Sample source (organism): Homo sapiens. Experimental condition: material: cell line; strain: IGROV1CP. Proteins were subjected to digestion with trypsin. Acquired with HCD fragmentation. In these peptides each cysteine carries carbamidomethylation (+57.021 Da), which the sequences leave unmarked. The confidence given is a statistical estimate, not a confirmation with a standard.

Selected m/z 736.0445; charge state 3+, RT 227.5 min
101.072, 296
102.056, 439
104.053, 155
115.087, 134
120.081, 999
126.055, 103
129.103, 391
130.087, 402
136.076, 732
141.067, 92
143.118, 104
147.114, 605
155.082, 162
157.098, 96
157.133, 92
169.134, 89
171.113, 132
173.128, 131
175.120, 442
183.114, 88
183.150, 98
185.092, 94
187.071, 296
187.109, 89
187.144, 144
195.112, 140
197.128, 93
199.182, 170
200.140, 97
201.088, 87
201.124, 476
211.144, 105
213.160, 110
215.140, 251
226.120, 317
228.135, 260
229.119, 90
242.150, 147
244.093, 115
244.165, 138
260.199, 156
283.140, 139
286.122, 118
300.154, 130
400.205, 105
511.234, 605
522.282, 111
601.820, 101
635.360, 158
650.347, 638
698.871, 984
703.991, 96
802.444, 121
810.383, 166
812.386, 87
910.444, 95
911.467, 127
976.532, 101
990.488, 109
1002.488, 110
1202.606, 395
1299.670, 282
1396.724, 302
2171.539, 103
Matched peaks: 101.07 imm(Q); 102.06 a1; 104.05 imm(M); 129.10 y1-H2O; 130.09 y1-NH3; 147.11 y1; 187.07 b2; 260.20 y2; 283.14 internal GPQ; 286.12 internal PMG; 300.15 b3; 511.23 internal PMGPQ; 522.28 y4; 601.82 y11^2; 635.36 y5; 650.35 y12^2; 698.87 y13^2; 810.38 b8; 976.53 y9; 1202.61 y11; 1299.67 y12; 1396.72 y13
Peptide call: EGLPMGPQPPPEANGVIMMLK (0.99)
Precursor error: +5.5 ppm; Explained intensity: 49%; Cleavages seen: 10 of 20; Observed mass: 2205.112 Da